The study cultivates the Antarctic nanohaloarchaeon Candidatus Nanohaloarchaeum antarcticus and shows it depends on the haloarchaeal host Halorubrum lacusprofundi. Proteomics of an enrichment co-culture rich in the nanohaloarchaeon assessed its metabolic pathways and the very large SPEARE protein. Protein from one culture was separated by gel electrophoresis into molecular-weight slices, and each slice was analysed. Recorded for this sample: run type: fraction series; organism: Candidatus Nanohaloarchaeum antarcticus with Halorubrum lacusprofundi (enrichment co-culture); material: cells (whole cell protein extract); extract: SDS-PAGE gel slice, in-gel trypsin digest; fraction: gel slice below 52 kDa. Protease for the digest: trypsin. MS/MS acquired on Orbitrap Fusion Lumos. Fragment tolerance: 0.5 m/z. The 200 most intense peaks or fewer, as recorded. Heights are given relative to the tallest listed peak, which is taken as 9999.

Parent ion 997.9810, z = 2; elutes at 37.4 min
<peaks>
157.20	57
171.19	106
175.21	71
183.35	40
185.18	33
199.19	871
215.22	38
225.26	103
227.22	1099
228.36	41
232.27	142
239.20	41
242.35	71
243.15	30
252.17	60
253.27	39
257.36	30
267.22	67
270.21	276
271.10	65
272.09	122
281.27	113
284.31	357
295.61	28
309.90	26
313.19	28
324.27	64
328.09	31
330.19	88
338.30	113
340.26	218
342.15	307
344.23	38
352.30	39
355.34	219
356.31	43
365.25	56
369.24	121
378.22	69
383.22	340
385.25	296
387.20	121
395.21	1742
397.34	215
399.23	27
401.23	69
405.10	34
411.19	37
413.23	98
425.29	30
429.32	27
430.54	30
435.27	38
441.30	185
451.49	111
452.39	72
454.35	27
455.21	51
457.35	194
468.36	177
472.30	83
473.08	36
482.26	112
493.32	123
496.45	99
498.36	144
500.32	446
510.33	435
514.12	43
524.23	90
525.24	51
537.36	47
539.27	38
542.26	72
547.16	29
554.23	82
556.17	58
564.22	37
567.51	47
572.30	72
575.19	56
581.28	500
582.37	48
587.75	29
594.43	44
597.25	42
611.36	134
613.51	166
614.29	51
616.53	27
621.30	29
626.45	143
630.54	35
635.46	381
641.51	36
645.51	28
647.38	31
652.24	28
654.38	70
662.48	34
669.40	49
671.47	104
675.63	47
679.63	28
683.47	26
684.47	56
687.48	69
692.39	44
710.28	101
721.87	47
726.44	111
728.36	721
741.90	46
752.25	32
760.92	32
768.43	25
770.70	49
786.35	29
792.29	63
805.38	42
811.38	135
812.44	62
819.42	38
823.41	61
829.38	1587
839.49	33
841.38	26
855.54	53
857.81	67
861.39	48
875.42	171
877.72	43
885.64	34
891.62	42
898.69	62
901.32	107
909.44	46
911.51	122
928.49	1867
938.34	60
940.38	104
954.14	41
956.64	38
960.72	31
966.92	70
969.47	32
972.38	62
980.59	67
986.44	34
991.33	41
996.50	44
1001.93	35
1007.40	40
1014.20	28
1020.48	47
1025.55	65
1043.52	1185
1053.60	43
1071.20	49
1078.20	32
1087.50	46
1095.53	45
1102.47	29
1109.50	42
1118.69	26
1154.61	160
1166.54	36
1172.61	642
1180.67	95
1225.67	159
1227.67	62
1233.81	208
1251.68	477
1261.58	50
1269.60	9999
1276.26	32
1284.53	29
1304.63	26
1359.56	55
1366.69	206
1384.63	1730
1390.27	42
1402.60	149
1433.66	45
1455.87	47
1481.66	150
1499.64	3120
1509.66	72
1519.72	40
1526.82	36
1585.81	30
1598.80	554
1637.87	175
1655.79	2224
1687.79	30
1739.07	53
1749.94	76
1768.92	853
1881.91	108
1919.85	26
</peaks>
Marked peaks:
y3 +YGR	395.21
y4 +D	510.33
y5 +A	581.28
y6 +F	728.36
y7 +T	829.38
y8 +V	928.49
y9 +D	1043.52
y10 +E	1172.61
y11 +P	1269.60
y11++	635.46
y12 +D	1384.63
y13 +D	1499.64
y14 +V	1598.80
y15 +G	1655.79
y16 +L	1768.92
b2 +IL	227.22
b3 +L	340.26
b4 +G	397.34
y11-H2O	1251.68
y12-H2O	1366.69
a2	199.19
y5 isotope	582.37
Proposed peptide: ILLGVDDPEDVTFADYGR
Match confidence: high, 90%
Formula: C89H135N21O31
Theoretical neutral mass: 1993.9633 Da
Intensity explained: 70%
Backbone bonds with an ion: 14 of 17
Precursor neutral mass: 1993.947 Da
Order not shown by the fragments: Y16-R18